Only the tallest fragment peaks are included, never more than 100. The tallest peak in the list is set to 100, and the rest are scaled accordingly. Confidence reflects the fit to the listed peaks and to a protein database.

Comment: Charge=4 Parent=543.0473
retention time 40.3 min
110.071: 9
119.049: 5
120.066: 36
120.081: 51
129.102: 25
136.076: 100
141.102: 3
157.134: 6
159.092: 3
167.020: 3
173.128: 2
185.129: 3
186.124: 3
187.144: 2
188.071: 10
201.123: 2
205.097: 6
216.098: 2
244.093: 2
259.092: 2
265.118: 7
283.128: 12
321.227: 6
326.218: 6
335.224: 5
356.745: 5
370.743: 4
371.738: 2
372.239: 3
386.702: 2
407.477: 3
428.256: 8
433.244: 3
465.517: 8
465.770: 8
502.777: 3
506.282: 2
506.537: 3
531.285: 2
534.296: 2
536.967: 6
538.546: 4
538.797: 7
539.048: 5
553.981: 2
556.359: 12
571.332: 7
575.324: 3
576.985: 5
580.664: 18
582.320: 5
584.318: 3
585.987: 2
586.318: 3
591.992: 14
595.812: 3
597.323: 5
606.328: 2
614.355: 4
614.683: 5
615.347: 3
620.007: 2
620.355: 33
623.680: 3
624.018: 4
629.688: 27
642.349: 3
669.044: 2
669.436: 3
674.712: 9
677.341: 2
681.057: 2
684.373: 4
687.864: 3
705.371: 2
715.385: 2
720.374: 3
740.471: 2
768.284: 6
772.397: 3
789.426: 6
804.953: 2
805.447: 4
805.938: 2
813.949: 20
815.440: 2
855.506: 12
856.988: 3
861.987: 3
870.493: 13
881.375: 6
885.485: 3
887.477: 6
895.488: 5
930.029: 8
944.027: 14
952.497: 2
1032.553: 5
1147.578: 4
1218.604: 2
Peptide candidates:
#1 AIRSKIADGSVKREDIFYT (high, 99%)
Modified residues: none | Elemental formula: C96H157N27O30 | Observed mass: 2168.160 Da
Matched peaks: 120.066 y1, 120.081 immonium F, 136.076 immonium Y, 157.134 a2, 185.129 b2, 186.124 b5^3, 244.093 int. ADG, 265.118 y2-H2O, 283.128 y2, 326.218 b6-H2O^2, 335.224 b6^2, 370.743 b7^2, 372.239 int. RSK, 538.546 p-H2O^4, 538.797 p-NH3^4, 539.048 p-NH3^4+i, 556.359 b5, 580.664 b16^3, 629.688 b17^3, 669.436 b6, 740.471 b7, 804.953 b15-H2O^2, 813.949 b15^2, 855.506 b8, 861.987 b16-NH3^2, 870.493 b16^2, 944.027 b17^2

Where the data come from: The study covers Escherichia coli and Homo sapiens. Recorded for this sample: strain: A549; material: cells. Data were acquired on peptides that had not been treated with a protease. MS2 spectra: HCD, acquired on Orbitrap Exploris 480.